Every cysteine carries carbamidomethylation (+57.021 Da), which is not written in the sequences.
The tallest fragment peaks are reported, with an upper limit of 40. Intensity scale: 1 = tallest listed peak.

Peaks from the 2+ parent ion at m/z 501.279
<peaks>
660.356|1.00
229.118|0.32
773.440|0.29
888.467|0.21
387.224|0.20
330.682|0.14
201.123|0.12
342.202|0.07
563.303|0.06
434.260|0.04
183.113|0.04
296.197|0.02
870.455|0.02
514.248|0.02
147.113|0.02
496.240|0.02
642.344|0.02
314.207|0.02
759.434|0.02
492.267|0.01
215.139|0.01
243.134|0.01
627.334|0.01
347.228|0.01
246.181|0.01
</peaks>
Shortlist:
1. LDLPESTVK - 0.99
PTMs: none
Chemical formula: C44H76N10O16
Intensity explained: 95%
Backbone bonds with an ion: 8 of 8
Neutral mass: 1000.543 Da
Residues whose order the peaks leave open: none
Marked peaks: 147.113 [y1], 246.181 [y2], 347.228 [y3], 434.260 [y4], 563.303 [y5], 660.356 [y6], 330.682 [y6²⁺], 773.440 [y7], 387.224 [y7²⁺], 888.467 [y8], 229.118 [b2], 342.202 [b3], 642.344 [y6-H2O], 870.455 [y8-H2O], 201.123 [a2], 314.207 [a3], 514.248 [int(PESTV)]

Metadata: Recorded for this sample: run type: standard. The fragmentation method was HCD. No biological sample was used; the peptides were synthesised.